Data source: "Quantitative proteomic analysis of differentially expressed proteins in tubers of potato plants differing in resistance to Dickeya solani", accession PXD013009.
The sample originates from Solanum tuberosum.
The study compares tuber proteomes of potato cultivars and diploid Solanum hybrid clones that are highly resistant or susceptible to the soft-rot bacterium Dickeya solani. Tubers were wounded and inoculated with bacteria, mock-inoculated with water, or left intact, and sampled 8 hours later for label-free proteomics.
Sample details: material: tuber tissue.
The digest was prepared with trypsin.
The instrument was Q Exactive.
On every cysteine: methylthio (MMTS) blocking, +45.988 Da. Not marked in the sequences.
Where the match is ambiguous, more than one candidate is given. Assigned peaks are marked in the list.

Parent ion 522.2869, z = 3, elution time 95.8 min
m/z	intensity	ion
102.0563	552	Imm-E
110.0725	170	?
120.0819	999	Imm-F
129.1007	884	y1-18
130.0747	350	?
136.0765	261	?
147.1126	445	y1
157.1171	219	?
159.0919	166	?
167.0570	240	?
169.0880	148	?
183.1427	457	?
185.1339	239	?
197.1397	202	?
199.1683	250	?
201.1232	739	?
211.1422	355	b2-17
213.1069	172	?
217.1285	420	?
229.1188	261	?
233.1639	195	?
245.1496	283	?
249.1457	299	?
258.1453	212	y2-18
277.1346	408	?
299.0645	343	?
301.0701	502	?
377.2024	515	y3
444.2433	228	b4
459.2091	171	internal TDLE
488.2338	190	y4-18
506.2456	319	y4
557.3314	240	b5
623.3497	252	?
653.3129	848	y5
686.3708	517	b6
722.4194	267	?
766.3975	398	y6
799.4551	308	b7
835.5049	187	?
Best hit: KVTDLELLFETEK
Estimated confidence: 0.99
PTMs: none
Monoisotopic mass: 1563.8396 Da
Backbone bonds with an ion: 8 of 12
From protein: WIT1/2 N-terminal helical bundle domain-containing protein (KY290_032747, A0ABQ7UEK9)
Organism: Solanum tuberosum
Order not fixed by the main ion series: K1-D4, T11-E12